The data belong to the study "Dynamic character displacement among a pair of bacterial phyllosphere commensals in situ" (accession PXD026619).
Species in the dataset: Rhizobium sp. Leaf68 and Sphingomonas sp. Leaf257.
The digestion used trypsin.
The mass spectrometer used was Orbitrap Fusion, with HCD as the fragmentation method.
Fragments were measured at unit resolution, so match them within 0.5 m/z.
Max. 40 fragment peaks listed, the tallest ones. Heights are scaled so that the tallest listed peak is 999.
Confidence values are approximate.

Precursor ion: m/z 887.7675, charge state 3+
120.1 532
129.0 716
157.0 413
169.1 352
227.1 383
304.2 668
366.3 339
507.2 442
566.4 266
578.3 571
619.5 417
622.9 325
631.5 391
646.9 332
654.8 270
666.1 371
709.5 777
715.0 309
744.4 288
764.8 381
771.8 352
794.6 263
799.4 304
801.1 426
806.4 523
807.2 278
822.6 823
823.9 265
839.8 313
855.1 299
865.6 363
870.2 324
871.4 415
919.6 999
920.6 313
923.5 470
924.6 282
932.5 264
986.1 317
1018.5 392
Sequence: [Carbamyl]-IFAGTEHPHAAQNPEVLDIASMNR (0.40)
Peak identities:
120.1 532 imm(F)
129.0 716 a(1)
157.0 413 b(1)
169.1 352 ?
227.1 383 ?
304.2 668 b(2)
366.3 339 ?
507.2 442 y(4)
566.4 266 ?
578.3 571 y(5)
619.5 417 b(17)³⁺
622.9 325 ?
631.5 391 ?
646.9 332 ?
654.8 270 ?
666.1 371 ?
709.5 777 b(13)²⁺
715.0 309 ?
744.4 288 ?
764.8 381 ?
771.8 352 ?
794.6 263 ?
799.4 304 b(7)
801.1 426 ?
806.4 523 y(7)
807.2 278 y(7)+i
822.6 823 b(15)²⁺
823.9 265 b(23)-H2O³⁺
839.8 313 ?
855.1 299 ?
865.6 363 ?
870.2 324 ?
871.4 415 ?
919.6 999 y(8)
920.6 313 y(8)+i
923.5 470 ?
924.6 282 ?
932.5 264 ?
986.1 317 b(18)²⁺
1018.5 392 y(9)